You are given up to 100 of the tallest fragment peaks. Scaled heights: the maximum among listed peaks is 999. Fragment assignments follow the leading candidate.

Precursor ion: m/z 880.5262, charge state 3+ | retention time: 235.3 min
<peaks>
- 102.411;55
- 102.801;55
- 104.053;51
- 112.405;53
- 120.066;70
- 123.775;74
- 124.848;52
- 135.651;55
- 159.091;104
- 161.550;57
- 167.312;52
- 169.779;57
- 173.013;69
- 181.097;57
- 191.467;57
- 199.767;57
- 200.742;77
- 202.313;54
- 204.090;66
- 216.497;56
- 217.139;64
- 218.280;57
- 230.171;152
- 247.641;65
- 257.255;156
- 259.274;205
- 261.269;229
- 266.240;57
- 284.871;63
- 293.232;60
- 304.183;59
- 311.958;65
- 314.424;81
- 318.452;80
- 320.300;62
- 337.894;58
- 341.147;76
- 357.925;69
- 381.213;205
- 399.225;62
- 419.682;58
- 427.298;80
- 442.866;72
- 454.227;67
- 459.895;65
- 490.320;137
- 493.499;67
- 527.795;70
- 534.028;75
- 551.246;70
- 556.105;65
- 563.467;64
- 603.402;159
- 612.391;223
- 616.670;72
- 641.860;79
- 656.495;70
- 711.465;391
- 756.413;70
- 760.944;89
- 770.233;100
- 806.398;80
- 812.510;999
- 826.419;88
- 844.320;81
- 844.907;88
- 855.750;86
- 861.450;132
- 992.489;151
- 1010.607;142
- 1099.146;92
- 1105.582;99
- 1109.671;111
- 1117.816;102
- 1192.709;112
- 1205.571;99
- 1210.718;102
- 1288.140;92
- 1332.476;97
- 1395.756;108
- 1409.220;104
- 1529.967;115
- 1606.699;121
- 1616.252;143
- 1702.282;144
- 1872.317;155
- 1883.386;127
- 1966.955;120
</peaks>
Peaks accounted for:
  490.320 y2
  603.402 y3
  612.391 b4
  711.465 b5
  812.510 b6
  1010.607 b8
  1109.671 b9
  1210.718 b10
  1192.709 b10-H2O
  399.225 int TVTP
  230.171 cleaved tag
Match: (tmt)-APLTVTPTVTIQETLELLNK(tmt) [90%]
Elemental formula: C114[13C]8H209N25[15N]2O36 | Explained intensity: 28% | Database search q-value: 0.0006 | Source protein: Cystathionine beta-synthase (MGAL_10B066050, A0A8B6FZ20) | Location: 401-420 | Protein's organism: Mytilus galloprovincialis | Stretches of unproven order: A1-T4, P7-T8, I11-L17, N19-K20

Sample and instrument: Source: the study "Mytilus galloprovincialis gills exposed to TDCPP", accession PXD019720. The analysed material came from Mytilus galloprovincialis. The sample: run type: fraction series; material: gills; mixed conditions: control, solvent control (acetone) and TDCPP 10 µg/L at 7 and 28 days; extract: high pH reversed-phase peptide fraction; fraction: fraction 7. Peptides were generated by digestion with trypsin. MS/MS acquired on LTQ Orbitrap Elite.